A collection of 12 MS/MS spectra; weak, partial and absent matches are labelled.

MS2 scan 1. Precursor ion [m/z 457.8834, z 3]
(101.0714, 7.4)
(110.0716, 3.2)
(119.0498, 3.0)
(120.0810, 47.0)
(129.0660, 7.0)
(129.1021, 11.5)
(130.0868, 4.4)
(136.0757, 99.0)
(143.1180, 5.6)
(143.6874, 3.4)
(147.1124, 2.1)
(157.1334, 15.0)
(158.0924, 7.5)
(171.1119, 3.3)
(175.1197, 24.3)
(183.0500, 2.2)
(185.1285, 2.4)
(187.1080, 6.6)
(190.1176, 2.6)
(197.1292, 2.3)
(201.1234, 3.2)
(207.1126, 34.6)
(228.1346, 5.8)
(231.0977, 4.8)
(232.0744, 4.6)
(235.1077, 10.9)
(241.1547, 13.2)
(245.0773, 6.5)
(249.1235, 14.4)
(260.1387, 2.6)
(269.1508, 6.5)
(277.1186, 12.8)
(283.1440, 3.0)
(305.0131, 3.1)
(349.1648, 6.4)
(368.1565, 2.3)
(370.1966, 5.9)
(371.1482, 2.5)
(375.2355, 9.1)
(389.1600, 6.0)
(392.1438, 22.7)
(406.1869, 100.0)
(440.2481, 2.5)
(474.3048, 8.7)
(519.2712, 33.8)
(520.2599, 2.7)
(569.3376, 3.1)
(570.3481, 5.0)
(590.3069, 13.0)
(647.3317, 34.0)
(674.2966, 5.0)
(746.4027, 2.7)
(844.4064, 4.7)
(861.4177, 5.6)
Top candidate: AYFEDVGALGC[+71.0371]R [90%]
Fragment matches: 101.0714 -> int. GA-CO, 120.0810 -> Imm-F, 129.0660 -> int. GA, 136.0757 -> Imm-Y, 143.1180 -> int. LG-CO, 157.1334 -> int. AL-CO, 158.0924 -> y1-NH3, 171.1119 -> int. LG, 175.1197 -> y1, 185.1285 -> int. AL, 207.1126 -> a2, 228.1346 -> int. VGA, 232.0744 -> int. GC[+71.0371], 235.1077 -> b2, 245.0773 -> int. ED, 249.1235 -> int. FE-CO, 260.1387 -> y4++, 277.1186 -> int. FE, 349.1648 -> y2, 389.1600 -> y3-NH3, 392.1438 -> int. FED, 406.1869 -> y3, 519.2712 -> y4, 590.3069 -> y5, 647.3317 -> y6, 746.4027 -> y7, 844.4064 -> y8-NH3, 861.4177 -> y8

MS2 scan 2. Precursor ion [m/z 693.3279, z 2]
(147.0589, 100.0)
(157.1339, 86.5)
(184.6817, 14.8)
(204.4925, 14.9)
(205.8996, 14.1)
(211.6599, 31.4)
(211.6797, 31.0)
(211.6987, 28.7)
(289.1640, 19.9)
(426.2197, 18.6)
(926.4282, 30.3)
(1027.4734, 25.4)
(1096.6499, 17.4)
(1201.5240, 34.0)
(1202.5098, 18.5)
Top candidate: AIC[+71.0371]TEELEHGGR [90%]
Fragment matches: 157.1339 -> a2, 289.1640 -> y3, 426.2197 -> y4, 926.4282 -> y8, 1027.4734 -> y9, 1201.5240 -> y10

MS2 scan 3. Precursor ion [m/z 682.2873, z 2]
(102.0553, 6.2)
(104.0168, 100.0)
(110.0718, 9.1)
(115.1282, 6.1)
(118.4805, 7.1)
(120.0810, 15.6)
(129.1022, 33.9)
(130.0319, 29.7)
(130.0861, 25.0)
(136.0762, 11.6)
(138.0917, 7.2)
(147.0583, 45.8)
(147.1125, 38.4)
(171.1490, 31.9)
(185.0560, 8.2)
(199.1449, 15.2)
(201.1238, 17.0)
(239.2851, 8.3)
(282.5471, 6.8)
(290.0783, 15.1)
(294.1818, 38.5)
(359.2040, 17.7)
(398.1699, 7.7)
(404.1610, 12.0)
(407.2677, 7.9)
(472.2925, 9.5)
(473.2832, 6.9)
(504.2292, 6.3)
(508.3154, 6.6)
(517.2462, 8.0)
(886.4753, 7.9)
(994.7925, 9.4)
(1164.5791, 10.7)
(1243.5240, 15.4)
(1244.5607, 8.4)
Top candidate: C[+71.0371]DNC[+71.0371]DYTLFK [90%]
Fragment matches: 120.0810 -> Imm-F, 129.1022 -> y1-H2O, 130.0861 -> y1-NH3, 136.0762 -> Imm-Y, 147.0583 -> a1, 147.1125 -> y1, 290.0783 -> b2, 294.1818 -> y2, 407.2677 -> y3, 508.3154 -> y4

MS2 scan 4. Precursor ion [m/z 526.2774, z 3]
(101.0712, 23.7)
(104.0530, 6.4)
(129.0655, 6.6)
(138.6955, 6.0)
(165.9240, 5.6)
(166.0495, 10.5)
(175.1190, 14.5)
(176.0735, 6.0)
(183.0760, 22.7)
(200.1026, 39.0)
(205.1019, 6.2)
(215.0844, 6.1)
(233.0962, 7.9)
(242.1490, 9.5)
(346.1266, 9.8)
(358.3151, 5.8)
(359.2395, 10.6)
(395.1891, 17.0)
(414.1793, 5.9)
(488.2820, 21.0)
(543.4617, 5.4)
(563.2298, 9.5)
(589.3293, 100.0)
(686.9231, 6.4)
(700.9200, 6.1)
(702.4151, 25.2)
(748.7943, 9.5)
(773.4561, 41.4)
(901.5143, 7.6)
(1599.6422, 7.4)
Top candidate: QAAEAVLTLSSTSNGK [60%]; alternatively something else [40%]
Fragment matches: 101.0712 -> a1, 183.0760 -> b2-NH3, 200.1026 -> b2, 589.3293 -> y12++

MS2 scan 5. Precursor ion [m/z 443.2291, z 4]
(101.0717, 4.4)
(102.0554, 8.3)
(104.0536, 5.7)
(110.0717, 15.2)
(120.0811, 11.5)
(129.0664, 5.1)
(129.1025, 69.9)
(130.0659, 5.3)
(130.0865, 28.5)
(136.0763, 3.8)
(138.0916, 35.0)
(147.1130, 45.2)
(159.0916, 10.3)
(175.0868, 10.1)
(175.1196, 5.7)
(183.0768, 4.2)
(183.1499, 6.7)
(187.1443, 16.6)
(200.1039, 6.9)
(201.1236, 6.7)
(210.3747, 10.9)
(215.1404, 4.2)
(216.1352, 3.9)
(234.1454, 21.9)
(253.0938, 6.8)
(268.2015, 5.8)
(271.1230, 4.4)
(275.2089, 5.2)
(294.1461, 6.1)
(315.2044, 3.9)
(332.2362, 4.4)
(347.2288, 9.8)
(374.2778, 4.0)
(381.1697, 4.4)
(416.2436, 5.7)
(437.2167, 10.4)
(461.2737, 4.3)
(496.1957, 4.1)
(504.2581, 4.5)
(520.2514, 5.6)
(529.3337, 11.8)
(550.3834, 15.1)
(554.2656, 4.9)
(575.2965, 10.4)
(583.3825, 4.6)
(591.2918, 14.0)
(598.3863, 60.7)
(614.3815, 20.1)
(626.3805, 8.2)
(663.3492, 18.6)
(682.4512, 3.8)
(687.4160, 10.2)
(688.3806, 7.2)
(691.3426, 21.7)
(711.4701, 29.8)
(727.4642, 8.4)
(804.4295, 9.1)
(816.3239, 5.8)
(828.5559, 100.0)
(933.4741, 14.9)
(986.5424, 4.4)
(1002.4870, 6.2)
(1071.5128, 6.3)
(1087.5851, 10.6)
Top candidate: GRPGWHIEC[+71.0371]SAMVKK [90%]
Fragment matches: 102.0554 -> Imm-E, 104.0536 -> Imm-M, 110.0717 -> Imm-H, 129.1025 -> y1-H2O, 130.0865 -> y1-NH3, 147.1130 -> y1, 159.0916 -> Imm-W, 275.2089 -> y2, 374.2778 -> y3, 554.2656 -> b9++, 663.3492 -> a6, 691.3426 -> b6, 804.4295 -> b7, 933.4741 -> b8

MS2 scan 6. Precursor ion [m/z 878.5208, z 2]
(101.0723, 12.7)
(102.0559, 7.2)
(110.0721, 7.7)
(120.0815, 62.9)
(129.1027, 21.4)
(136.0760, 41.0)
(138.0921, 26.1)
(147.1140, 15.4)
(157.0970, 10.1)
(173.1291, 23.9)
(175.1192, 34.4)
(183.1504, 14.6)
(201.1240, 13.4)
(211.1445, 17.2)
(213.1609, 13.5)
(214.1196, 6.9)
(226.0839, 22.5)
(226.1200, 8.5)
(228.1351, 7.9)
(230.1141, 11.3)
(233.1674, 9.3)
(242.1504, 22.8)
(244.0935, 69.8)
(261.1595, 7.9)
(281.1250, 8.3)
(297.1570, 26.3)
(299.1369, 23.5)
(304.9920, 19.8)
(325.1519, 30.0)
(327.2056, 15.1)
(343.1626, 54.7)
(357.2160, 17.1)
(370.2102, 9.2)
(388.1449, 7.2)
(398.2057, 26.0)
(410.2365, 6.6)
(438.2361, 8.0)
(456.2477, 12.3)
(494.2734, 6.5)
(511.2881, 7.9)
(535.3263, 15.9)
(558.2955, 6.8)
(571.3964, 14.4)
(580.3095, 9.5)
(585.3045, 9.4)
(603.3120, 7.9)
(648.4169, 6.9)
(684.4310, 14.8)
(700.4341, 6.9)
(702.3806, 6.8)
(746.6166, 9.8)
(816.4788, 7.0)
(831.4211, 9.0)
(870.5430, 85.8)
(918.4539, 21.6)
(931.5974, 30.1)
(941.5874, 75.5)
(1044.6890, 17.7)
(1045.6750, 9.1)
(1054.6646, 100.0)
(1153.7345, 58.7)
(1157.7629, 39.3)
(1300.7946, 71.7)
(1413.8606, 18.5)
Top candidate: ENVLFVLAGLEAVLLR [99%]
Fragment matches: 102.0559 -> a1, 120.0815 -> Imm-F, 175.1192 -> y1, 213.1609 -> int. VL, 214.1196 -> int. NV, 226.0839 -> b2-H2O, 233.1674 -> int. LF-CO, 242.1504 -> int. LAG, 244.0935 -> b2, 261.1595 -> int. LF, 325.1519 -> b3-H2O, 327.2056 -> int. NVL, 343.1626 -> b3, 438.2361 -> b4-H2O, 456.2477 -> b4, 571.3964 -> y5, 585.3045 -> b5-H2O, 603.3120 -> b5, 700.4341 -> y6, 702.3806 -> b6, 870.5430 -> y8, 941.5874 -> y9, 1054.6646 -> y10, 1153.7345 -> y11, 1300.7946 -> y12, 1413.8606 -> y13

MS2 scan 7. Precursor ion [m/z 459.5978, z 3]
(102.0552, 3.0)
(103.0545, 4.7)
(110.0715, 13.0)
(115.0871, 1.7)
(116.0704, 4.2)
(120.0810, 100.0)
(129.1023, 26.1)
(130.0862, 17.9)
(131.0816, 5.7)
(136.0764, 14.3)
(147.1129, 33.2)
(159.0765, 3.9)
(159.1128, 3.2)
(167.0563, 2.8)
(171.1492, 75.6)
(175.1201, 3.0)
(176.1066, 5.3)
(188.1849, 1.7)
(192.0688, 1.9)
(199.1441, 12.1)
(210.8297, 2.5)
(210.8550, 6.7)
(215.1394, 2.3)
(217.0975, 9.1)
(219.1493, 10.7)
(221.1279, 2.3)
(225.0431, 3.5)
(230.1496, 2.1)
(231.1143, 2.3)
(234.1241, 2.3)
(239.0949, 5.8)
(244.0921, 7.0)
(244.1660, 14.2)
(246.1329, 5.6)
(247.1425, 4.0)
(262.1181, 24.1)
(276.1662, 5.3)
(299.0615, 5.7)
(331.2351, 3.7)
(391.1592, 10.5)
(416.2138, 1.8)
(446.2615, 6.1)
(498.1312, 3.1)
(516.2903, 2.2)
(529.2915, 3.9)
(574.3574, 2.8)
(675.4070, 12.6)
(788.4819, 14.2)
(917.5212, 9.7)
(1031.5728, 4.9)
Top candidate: VVFNEITKDAIK [99%]
Fragment matches: 102.0552 -> Imm-E, 120.0810 -> Imm-F, 129.1023 -> y1-H2O, 130.0862 -> y1-NH3, 147.1129 -> y1, 171.1492 -> a2, 199.1441 -> b2, 215.1394 -> int. IT, 219.1493 -> int. VF-CO, 230.1496 -> int. TK, 234.1241 -> int. FN-CO, 244.0921 -> int. NE, 247.1425 -> int. VF, 262.1181 -> int. FN, 331.2351 -> y3, 391.1592 -> int. FNE, 416.2138 -> int. TKDA, 446.2615 -> y4, 516.2903 -> y9++, 574.3574 -> y5, 675.4070 -> y6, 788.4819 -> y7, 917.5212 -> y8, 1031.5728 -> y9

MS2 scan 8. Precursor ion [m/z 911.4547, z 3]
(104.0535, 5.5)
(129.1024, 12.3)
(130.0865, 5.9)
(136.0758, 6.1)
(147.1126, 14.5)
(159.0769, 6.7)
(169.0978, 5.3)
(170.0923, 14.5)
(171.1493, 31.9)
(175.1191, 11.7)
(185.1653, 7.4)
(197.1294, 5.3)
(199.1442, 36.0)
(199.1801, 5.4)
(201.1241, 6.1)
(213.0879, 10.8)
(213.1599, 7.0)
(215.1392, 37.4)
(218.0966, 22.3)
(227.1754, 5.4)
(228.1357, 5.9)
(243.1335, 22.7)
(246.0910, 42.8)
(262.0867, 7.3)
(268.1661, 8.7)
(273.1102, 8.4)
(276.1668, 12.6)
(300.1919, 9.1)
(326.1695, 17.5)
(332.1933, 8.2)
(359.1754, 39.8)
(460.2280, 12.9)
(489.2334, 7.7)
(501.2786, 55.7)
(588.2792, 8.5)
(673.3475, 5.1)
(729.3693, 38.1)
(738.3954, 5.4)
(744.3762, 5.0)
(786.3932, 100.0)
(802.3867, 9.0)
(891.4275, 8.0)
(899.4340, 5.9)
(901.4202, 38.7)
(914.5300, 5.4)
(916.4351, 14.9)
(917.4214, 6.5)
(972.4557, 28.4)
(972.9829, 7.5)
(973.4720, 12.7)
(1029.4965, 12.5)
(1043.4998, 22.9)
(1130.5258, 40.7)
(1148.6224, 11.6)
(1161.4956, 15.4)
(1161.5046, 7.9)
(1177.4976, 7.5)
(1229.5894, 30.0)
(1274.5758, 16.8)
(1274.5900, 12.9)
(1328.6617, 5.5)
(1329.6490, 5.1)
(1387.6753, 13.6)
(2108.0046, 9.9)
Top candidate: VVTPDLYIAC[+71.0371]GISGAIQHLAGM[+15.9949]SNSK [80%]; alternatively something else [20%]
Fragment matches: 104.0535 -> Imm-M, 129.1024 -> y1-H2O, 130.0865 -> y1-NH3, 136.0758 -> Imm-Y, 147.1126 -> y1, 171.1493 -> a2, 199.1442 -> b2, 300.1919 -> b3, 916.4351 -> y18++, 972.9829 -> y19++, 1329.6490 -> y13, 2108.0046 -> y20

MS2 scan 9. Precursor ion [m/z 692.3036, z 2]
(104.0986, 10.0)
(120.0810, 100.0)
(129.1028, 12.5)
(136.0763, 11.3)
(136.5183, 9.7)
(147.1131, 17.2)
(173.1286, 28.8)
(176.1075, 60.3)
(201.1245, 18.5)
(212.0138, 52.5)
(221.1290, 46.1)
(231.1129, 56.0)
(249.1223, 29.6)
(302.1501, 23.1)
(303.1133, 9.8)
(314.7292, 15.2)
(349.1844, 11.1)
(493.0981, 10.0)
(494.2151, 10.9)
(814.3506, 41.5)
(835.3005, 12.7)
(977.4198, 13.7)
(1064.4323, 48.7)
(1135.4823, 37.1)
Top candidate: FTASYC[+71.0371]QYSSR [90%]
Fragment matches: 120.0810 -> Imm-F, 136.0763 -> Imm-Y, 221.1290 -> a2, 231.1129 -> b2-H2O, 249.1223 -> b2, 302.1501 -> b3-H2O, 303.1133 -> int. C[+71.0371]Q, 349.1844 -> y3, 814.3506 -> y6, 977.4198 -> y7, 1064.4323 -> y8, 1135.4823 -> y9

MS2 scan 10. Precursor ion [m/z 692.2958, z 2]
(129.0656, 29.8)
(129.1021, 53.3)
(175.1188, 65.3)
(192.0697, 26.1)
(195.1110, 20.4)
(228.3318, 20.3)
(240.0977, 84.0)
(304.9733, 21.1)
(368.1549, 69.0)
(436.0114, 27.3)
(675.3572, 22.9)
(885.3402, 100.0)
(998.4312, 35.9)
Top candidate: EQQLC[+71.0371]EEYDR [90%]
Fragment matches: 175.1188 -> y1, 240.0977 -> b2-H2O, 368.1549 -> b3-H2O, 885.3402 -> y6, 998.4312 -> y7

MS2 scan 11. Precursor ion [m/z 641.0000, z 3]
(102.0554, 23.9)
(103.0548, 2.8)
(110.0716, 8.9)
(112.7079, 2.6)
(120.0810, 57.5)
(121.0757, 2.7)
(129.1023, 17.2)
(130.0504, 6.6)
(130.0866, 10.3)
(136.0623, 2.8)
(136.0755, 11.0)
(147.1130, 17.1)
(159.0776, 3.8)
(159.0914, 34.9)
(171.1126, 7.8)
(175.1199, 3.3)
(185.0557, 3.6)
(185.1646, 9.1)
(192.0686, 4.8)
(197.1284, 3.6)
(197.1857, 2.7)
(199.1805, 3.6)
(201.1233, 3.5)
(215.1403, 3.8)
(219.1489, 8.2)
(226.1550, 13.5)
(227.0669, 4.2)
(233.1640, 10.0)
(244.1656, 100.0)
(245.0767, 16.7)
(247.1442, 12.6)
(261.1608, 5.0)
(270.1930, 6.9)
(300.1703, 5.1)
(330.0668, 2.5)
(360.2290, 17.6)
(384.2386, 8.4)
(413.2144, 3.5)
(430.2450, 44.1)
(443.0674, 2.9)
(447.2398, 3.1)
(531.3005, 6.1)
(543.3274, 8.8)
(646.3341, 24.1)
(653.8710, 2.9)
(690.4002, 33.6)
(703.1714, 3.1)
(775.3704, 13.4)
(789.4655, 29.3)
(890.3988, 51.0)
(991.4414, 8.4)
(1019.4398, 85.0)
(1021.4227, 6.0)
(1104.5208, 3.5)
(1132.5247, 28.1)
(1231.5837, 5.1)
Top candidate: RINFDEDELVFIWPK [99%]
Fragment matches: 102.0554 -> Imm-E, 120.0810 -> Imm-F, 129.1023 -> y1-H2O, 130.0866 -> y1-NH3, 147.1130 -> y1, 159.0914 -> Imm-W, 219.1489 -> int. VF-CO, 226.1550 -> y2-H2O, 227.0669 -> int. DE-H2O, 233.1640 -> int. FI-CO, 244.1656 -> y2, 245.0767 -> int. DE, 247.1442 -> int. VF, 261.1608 -> int. FI, 270.1930 -> b2, 300.1703 -> int. IW, 360.2290 -> int. LVF, 384.2386 -> b3, 413.2144 -> y3-NH3, 430.2450 -> y3, 447.2398 -> int. FIW, 531.3005 -> b4, 543.3274 -> y4, 646.3341 -> b5, 690.4002 -> y5, 775.3704 -> b6, 789.4655 -> y6, 890.3988 -> b7, 991.4414 -> a8, 1019.4398 -> b8, 1132.5247 -> b9, 1231.5837 -> b10

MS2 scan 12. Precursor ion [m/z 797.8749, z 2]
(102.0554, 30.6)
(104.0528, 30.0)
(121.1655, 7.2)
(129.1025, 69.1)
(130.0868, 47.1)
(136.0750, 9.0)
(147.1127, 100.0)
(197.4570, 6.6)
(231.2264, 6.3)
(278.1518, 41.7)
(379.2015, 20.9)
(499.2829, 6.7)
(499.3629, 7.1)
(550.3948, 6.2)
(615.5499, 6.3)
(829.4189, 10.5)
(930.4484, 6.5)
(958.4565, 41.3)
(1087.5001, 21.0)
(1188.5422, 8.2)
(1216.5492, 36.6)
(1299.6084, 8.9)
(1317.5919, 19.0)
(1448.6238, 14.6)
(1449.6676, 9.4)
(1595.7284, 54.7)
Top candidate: (pyro)-QYDRLGLEEETMK [99%]
Fragment matches: 102.0554 -> Imm-E, 104.0528 -> Imm-M, 129.1025 -> y1-H2O, 130.0868 -> y1-NH3, 136.0750 -> Imm-Y, 147.1127 -> y1, 278.1518 -> y2, 379.2015 -> y3, 829.4189 -> b7, 958.4565 -> b8, 1087.5001 -> b9, 1188.5422 -> a10, 1216.5492 -> b10, 1317.5919 -> b11, 1448.6238 -> b12

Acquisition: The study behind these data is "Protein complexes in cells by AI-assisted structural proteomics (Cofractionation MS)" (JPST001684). The analysed material came from Bacillus subtilis subsp. subtilis str. 168. Proteins were subjected to digestion with trypsin. For these measurements the instrument was Q Exactive.